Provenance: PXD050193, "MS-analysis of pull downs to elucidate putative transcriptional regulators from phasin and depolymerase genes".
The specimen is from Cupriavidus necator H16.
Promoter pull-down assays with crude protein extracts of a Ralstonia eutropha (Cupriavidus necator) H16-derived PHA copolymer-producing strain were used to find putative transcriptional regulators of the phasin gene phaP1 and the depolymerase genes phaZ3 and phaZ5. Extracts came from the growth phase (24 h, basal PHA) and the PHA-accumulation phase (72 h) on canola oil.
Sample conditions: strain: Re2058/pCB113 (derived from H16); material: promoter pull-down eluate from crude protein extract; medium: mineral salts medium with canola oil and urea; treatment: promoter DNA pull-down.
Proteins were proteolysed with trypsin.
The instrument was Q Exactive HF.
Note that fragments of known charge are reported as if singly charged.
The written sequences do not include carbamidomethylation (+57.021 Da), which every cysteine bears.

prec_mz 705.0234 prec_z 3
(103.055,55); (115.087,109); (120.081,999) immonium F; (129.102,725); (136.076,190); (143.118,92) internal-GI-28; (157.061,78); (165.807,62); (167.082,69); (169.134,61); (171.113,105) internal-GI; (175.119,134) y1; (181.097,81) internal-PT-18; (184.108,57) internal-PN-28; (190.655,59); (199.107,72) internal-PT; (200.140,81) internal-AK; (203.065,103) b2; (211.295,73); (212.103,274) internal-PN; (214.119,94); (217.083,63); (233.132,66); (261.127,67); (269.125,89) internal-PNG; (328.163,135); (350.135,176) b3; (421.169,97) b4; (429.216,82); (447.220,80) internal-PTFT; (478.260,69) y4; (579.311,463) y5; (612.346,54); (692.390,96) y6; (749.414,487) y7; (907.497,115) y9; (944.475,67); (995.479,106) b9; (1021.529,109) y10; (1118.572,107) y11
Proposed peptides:
  SDFAKPTFTPNGTGITTTTR (0.99)
Precursor error: -0.2 ppm | Cleavages seen: 11 of 19 | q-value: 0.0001 | Protein: Outer membrane receptor, TonB dependent (fhuE, Q0K0L0) | Organism: Cupriavidus necator | Observed mass: 2112.048 Da | Residues whose order the peaks leave open: S1-D2, K5-T9, G12-T13